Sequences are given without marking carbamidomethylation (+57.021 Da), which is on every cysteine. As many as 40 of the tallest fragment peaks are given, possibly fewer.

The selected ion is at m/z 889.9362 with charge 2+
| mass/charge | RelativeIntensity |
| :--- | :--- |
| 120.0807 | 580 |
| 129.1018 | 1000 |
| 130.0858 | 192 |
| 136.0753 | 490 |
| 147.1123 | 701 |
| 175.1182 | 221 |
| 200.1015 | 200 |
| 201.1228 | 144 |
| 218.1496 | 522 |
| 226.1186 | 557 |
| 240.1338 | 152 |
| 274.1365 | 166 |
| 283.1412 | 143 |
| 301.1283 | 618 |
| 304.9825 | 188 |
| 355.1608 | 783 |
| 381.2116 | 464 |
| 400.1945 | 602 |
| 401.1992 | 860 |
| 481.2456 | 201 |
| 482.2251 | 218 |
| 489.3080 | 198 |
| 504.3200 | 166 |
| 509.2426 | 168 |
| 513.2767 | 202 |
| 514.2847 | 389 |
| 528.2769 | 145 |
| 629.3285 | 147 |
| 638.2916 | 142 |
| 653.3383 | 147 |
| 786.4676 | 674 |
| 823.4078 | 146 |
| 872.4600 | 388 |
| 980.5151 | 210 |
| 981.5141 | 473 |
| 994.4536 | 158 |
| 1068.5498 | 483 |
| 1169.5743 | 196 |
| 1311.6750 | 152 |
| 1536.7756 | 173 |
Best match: AQTAHEGALN[+0.9840]GVTFYAK, 95%
Cleavages seen: 9 of 16; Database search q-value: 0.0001; Precursor neutral mass: 1777.858 Da; Stretches of unproven order: A1-Q2, T3-H5, G7-N10, G11-V12
Annotated peaks:
147.1123: y1
218.1496: y2
381.2116: y3
528.2769: y4
629.3285: y5
200.1015: b2
509.2426: b5
638.2916: b6
994.4536: b10
129.1018: y1-H2O
130.0858: y1-NH3
201.1228: y2-NH3
283.1412: b3-H2O
355.1608: b4-NH3
120.0807: imm. F
136.0753: imm. Y

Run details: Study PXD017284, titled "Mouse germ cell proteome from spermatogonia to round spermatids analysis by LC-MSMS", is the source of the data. Sample: Mus musculus. Experimental condition: material: male germ cells; fraction: fraction 2. Protease: trypsin. How were the spectra acquired? On Q Exactive HF, using HCD.